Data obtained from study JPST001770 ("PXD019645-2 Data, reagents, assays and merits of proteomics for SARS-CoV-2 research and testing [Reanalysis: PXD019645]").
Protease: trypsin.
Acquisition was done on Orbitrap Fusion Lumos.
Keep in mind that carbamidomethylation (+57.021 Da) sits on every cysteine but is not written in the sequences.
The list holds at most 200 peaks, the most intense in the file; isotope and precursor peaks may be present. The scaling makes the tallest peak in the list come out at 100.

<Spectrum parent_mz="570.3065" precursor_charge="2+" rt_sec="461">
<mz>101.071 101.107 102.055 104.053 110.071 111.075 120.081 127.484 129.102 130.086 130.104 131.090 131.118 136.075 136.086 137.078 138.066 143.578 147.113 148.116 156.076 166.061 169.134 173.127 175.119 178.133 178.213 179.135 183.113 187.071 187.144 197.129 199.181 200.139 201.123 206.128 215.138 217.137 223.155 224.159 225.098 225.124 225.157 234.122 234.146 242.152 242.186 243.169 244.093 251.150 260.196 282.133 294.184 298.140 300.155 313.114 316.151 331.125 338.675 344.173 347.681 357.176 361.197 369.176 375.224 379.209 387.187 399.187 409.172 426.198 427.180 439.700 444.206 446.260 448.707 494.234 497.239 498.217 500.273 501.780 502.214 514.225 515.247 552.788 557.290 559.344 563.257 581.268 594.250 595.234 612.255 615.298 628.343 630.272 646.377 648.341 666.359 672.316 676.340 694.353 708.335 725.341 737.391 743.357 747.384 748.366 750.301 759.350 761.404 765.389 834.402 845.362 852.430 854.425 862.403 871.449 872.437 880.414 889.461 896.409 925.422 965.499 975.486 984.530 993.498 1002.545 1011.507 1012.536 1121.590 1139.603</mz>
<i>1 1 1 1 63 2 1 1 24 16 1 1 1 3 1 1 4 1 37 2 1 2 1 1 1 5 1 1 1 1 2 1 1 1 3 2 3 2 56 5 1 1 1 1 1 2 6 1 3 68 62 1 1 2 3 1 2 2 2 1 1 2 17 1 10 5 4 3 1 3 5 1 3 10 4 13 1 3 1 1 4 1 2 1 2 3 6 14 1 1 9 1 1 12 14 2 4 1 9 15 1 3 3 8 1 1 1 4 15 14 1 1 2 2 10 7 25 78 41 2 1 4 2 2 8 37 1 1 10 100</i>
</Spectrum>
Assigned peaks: 147.113 (y1+) | 260.196 (y2+) | 375.224 (y3+) | 446.260 (y4+) | 559.344 (y5+) | 646.377 (y6+) | 761.404 (y7+) | 889.461 (y8+) | 1002.545 (y9+) | 501.780 (y9++) | 251.150 (b2+) | 379.209 (b3+) | 494.234 (b4+) | 581.268 (b5+) | 694.353 (b6+) | 347.681 (b6++) | 765.389 (b7+) | 880.414 (b8+) | 993.498 (b9+) | 129.102 (y1-H2O+) | 130.086 (y1-NH3+) | 242.186 (y2-H2O+) | 243.169 (y2-NH3+) | 871.449 (y8-H2O+) | 872.437 (y8-NH3+) | 984.530 (y9-H2O+) | 361.197 (b3-H2O+) | 563.257 (b5-H2O+) | 282.133 (b5-H2O++) | 676.340 (b6-H2O+) | 338.675 (b6-H2O++) | 747.384 (b7-H2O+) | 748.366 (b7-NH3+) | 862.403 (b8-H2O+) | 975.486 (b9-H2O+) | 223.155 (a2+) | 666.359 (a6+) | 737.391 (a7+) | 965.499 (a9+) | 1139.603 (precursor+) | 173.127 (SL-CO internal) | 183.113 (SL-H2O internal) | 187.071 (AD internal) | 201.123 (SL internal) | 242.152 (LQ internal) | 244.093 (QD internal) | 298.140 (DSL-H2O internal) | 300.155 (LAD internal) | 313.114 (QDS-H2O internal) | 316.151 (DSL internal) | 331.125 (QDS internal) | 357.176 (LQD internal) | 387.187 (DSLA internal) | 444.206 (LQDS internal) | 101.071 (Imm-Q) | 101.107 (Imm-K) | 110.071 (Imm-H) | 111.075 (Imm-H isotope) | 130.104 (y1-H2O+ isotope) | 131.090 (y1-NH3+ isotope) | 148.116 (y1+ isotope) | 224.159 (a2+ isotope)
Putative IDs:
- HLQDSLADLK - 0.99
Mods: none
Chemical formula: C49H82N14O17
Precursor mass error: +0.2 ppm
Intensity explained: 86%
Bond coverage: 9 of 9
Precursor neutral mass: 1138.598 Da